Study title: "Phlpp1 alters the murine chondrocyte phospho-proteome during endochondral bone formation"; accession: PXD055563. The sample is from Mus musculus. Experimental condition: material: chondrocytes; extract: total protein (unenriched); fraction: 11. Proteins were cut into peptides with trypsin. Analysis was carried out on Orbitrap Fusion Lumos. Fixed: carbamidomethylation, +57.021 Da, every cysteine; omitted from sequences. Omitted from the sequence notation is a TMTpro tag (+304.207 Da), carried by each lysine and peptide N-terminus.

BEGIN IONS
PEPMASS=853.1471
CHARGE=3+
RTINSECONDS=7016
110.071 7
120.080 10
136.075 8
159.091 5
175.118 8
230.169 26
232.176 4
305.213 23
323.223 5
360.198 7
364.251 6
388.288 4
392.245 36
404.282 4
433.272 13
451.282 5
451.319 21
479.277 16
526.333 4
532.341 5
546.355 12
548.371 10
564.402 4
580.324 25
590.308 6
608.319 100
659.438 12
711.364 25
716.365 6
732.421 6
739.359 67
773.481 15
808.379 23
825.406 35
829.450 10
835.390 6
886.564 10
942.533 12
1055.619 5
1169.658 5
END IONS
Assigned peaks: 175.118 y1, 360.198 y3, 716.365 y6, 829.450 y7, 942.533 y8, 1055.619 y9, 1169.658 y10, 433.272 b1, 546.355 b2, 659.438 b3, 773.481 b4, 886.564 b5, 305.213 intact tag
Likeliest peptide: QILNLTTDNANILLQIDNAR
Assignment confidence: secure, 99%
Alternative assignments: none found
Modified residues: only the fixed ones
Calculated monoisotopic mass: 2556.4196 Da
Precursor error: -0.1 ppm
Bonds covered: 12 of 19
Cleavage: one end was not made by the enzyme